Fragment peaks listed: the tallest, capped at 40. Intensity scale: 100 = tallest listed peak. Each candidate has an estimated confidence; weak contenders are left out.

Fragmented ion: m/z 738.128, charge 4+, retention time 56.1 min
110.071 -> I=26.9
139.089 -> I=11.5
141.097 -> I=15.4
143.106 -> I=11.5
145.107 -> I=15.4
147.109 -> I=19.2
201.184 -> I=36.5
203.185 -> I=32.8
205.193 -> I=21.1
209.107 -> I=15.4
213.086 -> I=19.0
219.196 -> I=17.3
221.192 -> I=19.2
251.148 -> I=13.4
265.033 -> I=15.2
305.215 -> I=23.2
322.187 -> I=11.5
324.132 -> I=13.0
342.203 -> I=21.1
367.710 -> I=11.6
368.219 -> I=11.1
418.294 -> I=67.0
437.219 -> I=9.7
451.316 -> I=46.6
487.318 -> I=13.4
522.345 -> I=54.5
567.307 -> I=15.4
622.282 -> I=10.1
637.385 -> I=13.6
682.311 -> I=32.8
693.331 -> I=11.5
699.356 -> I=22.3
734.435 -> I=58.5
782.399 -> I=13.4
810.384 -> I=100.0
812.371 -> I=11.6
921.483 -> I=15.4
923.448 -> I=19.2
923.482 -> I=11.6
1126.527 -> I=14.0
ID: [+304.2054]-IC[+45.9877]DQISDAVLDAHLQQDPDAK[+304.2054], 0.90
Calculated mass: 2948.4833 Da; Matched intensity: 50%; From protein: S-adenosylmethionine synthase isoform type-2 (MAT2A, P31153); Species: Homo sapiens; Observed mass: 2948.483 Da
Fragment assignments:
  451.32 y(1)
  522.35 y(2)
  637.39 y(3)
  734.44 y(4)
  418.29 b(1)
  682.31 b(3)
  810.38 b(4)
  923.45 b(5)
  213.09 DP internal
  251.15 HL internal
  322.19 AHL internal
  110.07 H immonium

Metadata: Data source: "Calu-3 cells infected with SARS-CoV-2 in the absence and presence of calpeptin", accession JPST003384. Sampled organism(s): Homo sapiens. The study examines how the proteome of the human lung adenocarcinoma cell line Calu-3 changes on SARS-CoV-2 infection. Infection was done with and without calpeptin, a cysteine protease inhibitor that acts on the viral protease Mpro and on host cathepsin L and calpain. Each sample was fractionated, apparently by cation exchange, and the fractions were analysed by LC-MS/MS. Sample details: strain: Calu-3; material: cells. Proteins were proteolysed with trypsin. Mass spectrometer: TripleTOF 5600.